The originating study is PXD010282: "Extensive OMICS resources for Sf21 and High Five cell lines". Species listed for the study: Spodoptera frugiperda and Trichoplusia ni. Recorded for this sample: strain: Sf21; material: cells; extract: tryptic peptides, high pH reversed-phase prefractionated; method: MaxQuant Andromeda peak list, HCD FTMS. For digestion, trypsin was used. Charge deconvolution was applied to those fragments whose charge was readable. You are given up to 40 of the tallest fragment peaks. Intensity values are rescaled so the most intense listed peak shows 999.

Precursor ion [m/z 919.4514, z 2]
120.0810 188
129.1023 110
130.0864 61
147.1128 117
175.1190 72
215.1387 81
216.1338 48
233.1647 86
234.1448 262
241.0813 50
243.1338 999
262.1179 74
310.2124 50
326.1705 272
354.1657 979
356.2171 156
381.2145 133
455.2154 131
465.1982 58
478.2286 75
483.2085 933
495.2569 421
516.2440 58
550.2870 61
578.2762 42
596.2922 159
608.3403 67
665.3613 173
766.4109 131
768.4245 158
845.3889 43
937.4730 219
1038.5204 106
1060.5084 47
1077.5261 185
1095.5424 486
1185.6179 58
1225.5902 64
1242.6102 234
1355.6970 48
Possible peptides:
1) (-17.03)-QELELFGTGNTGINFSK (confidence 99%)
Formula: C82H124N20O28 | Precursor mass error: -0.6 ppm | Backbone bonds with an ion: 14 of 16 | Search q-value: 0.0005 | Measured neutral mass: 1836.888 Da | Residues whose order the peaks leave open: Q1-E2, G9-N10
Explained peaks: 120.0810 imm. F, 129.1023 y1-H2O+, 130.0864 y1-NH3+, 147.1128 y1+, 215.1387 int EL-CO, 216.1338 y2-H2O+, 234.1448 y2+, 241.0813 b2+, 243.1338 int EL, 262.1179 int NF, 326.1705 a3+, 354.1657 b3+, 356.2171 int LEL, 381.2145 y3+, 455.2154 a4+, 465.1982 b4-H2O+, 478.2286 y4-NH3+, 483.2085 b4+, 495.2569 y4+, 578.2762 b5-H2O+, 596.2922 b5+, 608.3403 y5+, 665.3613 y6+, 766.4109 y7+, 937.4730 y9+, 1038.5204 y10+, 1077.5261 y11-H2O+, 1095.5424 y11+, 1225.5902 y12-NH3+, 1242.6102 y12+, 1355.6970 y13+